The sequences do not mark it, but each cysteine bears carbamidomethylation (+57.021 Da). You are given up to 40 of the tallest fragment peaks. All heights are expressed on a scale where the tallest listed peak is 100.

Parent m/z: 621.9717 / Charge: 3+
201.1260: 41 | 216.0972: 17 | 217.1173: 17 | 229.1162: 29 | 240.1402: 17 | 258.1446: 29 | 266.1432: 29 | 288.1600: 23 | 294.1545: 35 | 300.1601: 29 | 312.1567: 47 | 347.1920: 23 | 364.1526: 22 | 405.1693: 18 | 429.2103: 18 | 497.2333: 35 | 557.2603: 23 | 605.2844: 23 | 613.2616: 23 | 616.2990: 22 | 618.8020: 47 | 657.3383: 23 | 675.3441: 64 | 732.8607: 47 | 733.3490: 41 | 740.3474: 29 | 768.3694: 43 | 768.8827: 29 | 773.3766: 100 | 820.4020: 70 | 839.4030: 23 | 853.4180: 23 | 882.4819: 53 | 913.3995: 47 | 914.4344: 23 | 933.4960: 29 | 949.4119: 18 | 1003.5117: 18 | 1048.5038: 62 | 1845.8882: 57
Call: QSLADLGMDISKEEAEK
Match confidence: near certain
Competing matches: -
Modified residues: none
Formula: C77H130N20O31S
Calculated mass: 1862.8932 Da
Error: +0.1 ppm
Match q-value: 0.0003
Peak identities: 201.1260 internal SL; 216.0972 b2; 258.1446 y2-H2O; 312.1567 b3-NH3; 347.1920 y3; 497.2333 b5-H2O; 605.2844 y5; 616.2990 parent-NH3^3+; 618.8020 y11^2+; 675.3441 y12^2+; 732.8607 y13^2+; 768.3694 y14^2+; 820.4020 y7; 913.3995 b9-H2O; 933.4960 y8; 1048.5038 y9

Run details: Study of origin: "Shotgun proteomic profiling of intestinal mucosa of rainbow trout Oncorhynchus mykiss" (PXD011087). Sample source (organism): Oncorhynchus mykiss. Experimental condition: material: posterior intestinal mucosa; treatment: Yersinia ruckeri biotype 2 (A7959-11) bath exposure; time: 3 days post exposure; extract: FASP tryptic digest. Protease for the digest: trypsin. The spectra were recorded on TripleTOF 5600.